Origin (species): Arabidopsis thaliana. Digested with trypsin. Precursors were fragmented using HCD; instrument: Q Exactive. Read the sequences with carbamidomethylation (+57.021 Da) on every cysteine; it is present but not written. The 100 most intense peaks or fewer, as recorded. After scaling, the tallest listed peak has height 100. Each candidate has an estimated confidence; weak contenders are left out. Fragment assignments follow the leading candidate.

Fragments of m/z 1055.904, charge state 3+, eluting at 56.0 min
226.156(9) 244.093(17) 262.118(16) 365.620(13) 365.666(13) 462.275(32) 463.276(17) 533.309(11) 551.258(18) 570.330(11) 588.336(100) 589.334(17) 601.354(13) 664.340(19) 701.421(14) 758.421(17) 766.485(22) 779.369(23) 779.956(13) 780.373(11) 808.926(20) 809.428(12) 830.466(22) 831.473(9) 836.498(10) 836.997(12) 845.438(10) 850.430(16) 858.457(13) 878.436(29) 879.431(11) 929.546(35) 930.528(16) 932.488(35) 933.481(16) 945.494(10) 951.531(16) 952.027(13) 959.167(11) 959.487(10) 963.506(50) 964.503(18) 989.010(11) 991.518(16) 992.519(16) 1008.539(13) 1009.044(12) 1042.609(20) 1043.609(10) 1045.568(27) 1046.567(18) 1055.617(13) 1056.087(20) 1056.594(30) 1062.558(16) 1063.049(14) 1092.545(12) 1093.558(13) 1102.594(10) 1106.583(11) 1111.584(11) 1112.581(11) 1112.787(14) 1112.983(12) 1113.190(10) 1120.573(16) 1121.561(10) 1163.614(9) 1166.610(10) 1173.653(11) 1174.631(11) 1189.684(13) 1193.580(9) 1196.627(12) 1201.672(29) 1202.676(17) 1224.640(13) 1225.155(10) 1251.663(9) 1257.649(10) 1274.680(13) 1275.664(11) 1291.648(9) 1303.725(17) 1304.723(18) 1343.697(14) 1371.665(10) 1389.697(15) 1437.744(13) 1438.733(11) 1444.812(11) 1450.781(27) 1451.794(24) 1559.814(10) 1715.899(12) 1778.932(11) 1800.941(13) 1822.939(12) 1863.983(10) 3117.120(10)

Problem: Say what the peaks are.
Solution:
mz,ion
588.336,y(5)
701.421,y(6)
830.466,y(7)
929.546,y(8)
1042.609,y(9)
1189.684,y(10)
1303.725,y(11)
1450.781,y(12)
1778.932,y(16)
850.430,b(7)
963.506,b(8)
1173.653,b(10)
1274.680,b(11)
1444.812,b(13)
1559.814,b(14)
808.926,b(15) 2+
1715.899,b(16)
858.457,b(16) 2+
989.010,b(18) 2+
1062.558,b(19) 2+
570.330,y(5)-H2O
1275.664,y(23)-H2O 2+
945.494,b(8)-H2O
1257.649,b(11)-NH3
1224.640,b(22)-NH3 2+
589.334,y(5) 13C
809.428,b(15) 2+ 13C
831.473,y(7) 13C
964.503,b(8) 13C
1043.609,y(9) 13C
1304.723,y(11) 13C
1451.794,y(12) 13C

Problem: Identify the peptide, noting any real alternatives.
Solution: {"KVSPWHDIPLTLGDGVFNFIVEIPKESK": "99%"}